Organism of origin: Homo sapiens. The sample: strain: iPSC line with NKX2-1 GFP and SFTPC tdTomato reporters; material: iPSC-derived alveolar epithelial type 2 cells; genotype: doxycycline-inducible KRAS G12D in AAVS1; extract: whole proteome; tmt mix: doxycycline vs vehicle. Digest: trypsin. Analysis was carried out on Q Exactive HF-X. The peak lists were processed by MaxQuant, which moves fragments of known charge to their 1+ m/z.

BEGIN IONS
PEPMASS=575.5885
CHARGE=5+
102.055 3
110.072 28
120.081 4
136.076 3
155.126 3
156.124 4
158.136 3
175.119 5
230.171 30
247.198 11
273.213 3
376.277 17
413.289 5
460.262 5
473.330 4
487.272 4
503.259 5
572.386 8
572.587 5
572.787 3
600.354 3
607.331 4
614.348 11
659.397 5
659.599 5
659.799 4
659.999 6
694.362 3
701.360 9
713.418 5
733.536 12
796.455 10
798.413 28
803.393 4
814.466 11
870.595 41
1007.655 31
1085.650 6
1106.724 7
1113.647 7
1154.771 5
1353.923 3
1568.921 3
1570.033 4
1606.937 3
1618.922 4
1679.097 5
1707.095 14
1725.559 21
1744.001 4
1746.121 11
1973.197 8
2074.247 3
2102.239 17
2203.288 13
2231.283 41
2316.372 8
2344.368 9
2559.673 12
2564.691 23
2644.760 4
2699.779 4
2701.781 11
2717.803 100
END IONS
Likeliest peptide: (tmt)-AK(tmt)LK(tmt)PGAPLRPK(tmt)LNPK(tmt) [90%]
Modified residues: a TMT 6/10/11-plex tag on the N-terminus, a TMT 6/10/11-plex tag on K2, a TMT 6/10/11-plex tag on K4, a TMT 6/10/11-plex tag on K12 and a TMT 6/10/11-plex tag on K16
Calculated mass: 2872.9081 Da
Error: -0.7 ppm
Share of listed intensity explained: 10%
Bonds covered: 5 of 15
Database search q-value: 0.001
Protein: Filamin-A (FLNA, P21333)
Residues: 267-282
Order taken from the database: A1-K4, P5-A7, P8-R10, P11-N14
Marked peaks: 230.171 intact tag; 273.213 a1; 376.277 y1; 473.330 y2; 1154.771 y6; 1353.923 b7; 1746.121 y12